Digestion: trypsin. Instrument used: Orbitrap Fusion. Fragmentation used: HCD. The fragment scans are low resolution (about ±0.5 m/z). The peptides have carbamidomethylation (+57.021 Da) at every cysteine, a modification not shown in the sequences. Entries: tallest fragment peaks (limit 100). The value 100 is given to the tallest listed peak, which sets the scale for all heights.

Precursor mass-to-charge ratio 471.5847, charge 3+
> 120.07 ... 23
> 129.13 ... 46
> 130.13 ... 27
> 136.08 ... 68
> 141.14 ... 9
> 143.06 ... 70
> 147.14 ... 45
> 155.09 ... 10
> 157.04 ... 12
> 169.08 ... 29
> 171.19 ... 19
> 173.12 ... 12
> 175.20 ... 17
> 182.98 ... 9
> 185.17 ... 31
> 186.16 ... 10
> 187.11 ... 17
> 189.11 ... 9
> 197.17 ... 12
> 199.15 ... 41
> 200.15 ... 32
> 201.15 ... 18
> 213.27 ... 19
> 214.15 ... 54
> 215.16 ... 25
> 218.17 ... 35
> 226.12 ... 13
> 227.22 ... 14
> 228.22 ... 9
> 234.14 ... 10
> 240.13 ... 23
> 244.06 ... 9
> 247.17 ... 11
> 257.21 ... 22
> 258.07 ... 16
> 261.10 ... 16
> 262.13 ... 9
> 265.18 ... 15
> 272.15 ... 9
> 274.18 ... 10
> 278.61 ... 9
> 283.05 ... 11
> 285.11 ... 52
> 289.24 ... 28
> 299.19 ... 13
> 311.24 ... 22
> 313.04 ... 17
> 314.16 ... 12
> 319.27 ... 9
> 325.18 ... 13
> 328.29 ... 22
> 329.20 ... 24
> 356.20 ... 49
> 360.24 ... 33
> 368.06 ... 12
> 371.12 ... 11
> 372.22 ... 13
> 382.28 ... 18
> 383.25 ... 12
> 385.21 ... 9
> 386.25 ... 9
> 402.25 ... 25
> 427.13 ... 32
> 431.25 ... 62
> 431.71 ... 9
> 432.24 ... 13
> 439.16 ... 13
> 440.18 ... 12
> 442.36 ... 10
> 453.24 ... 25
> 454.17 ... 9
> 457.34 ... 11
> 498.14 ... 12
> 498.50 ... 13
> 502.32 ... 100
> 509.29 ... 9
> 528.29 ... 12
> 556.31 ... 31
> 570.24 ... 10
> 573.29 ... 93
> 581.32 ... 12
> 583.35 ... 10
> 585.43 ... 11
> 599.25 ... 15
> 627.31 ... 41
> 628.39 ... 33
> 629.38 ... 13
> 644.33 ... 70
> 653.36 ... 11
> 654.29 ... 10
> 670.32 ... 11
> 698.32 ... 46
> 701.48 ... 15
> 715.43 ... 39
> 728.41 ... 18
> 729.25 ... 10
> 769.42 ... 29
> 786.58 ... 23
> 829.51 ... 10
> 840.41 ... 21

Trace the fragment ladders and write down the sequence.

Precursor neutral mass is 1411.732 Da (m/z 471.5847, charge state 3+).

For the y series, read from the C-terminus and start from water plus a proton (19.018):
y1 147.14: +128.12 = K/Q
y2 218.17: +71.03 = A
y3 289.24: +71.07 = A
y4 360.24: +71.00 = A
y5 431.25: +71.01 = A
y6 502.32: +71.07 = A
y7 573.29: +70.97 = A
y8 644.33: +71.04 = A
y9 715.43: +71.10 = A
Beyond the last y ion, up to the whole peptide (MH+): 697.31 = an unresolved gap

b series from the N-terminal end, starting value H+ (1.007):
b2 171.19: +170.18 = possibly A + V, or G + L/I (order not shown)
b3 299.19: +128.00 = K/Q
b4 427.13: +127.94 = K/Q
b5 556.31: +129.18 = E
b6 627.31: +71.00 = A
b7 698.32: +71.01 = A
b8 769.42: +71.10 = A
b9 840.41: +70.99 = A

Combined: (170.18 Da)(K/Q)(K/Q)EAAAAAAAAAA(K/Q). These steps give only the mass of each gap.

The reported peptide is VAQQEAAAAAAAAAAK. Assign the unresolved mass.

- VA: calculated 170.106, observed 170.18
The peptide's calculated mass is 1411.742 Da.

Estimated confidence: confident
Explained peaks: y6 (502.32) | y7 (573.29) | y8 (644.33) | a2 (143.06) | y5 (431.25) | b7 (698.32) | y1-H2O (129.13) | y1 (147.14) | b6 (627.31) | y9 (715.43) | y2 (218.17) | y4 (360.24) | b4 (427.13) | b5 (556.31) | b8 (769.42) | y3 (289.24) | b9 (840.41) | b2 (171.19) | b3 (299.19) | y3-NH3 (272.15)